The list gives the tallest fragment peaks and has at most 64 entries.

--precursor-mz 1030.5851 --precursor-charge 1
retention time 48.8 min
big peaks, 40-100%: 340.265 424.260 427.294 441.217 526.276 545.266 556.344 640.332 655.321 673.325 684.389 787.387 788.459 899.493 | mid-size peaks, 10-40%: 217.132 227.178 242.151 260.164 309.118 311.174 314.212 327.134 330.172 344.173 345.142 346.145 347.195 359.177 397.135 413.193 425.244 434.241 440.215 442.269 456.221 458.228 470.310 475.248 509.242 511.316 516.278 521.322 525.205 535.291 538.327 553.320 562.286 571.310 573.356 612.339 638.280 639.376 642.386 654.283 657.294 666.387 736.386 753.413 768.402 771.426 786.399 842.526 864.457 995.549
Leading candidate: LLLESQSQL, near certain
PTMs: none | Precursor error: +7.0 ppm | Observed mass: 1029.578 Da
Fragment annotation: [(787.387, "y7-NH3+"), (556.344, "b5+"), (899.493, "b8+"), (545.266, "y5-NH3+"), (673.325, "y6-H2O+"), (340.265, "b3+"), (684.389, "b6+"), (771.426, "b7+"), (538.327, "b5-H2O+"), (562.286, "y5+"), (458.228, "y4-NH3+"), (666.387, "b6-H2O+"), (345.142, "internal-ESQ"), (475.248, "y4+"), (330.172, "internal-LES"), (786.399, "y7-H2O+"), (347.195, "y3+"), (753.413, "b7-H2O+"), (260.164, "y2+"), (242.151, "y2-H2O+"), (327.134, "internal-ESQ-H2O"), (227.178, "b2+")]

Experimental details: In terms of species, the sample is from Homo sapiens. There was no protease digestion in this experiment. Measurements were performed with timsTOF SCP as the instrument.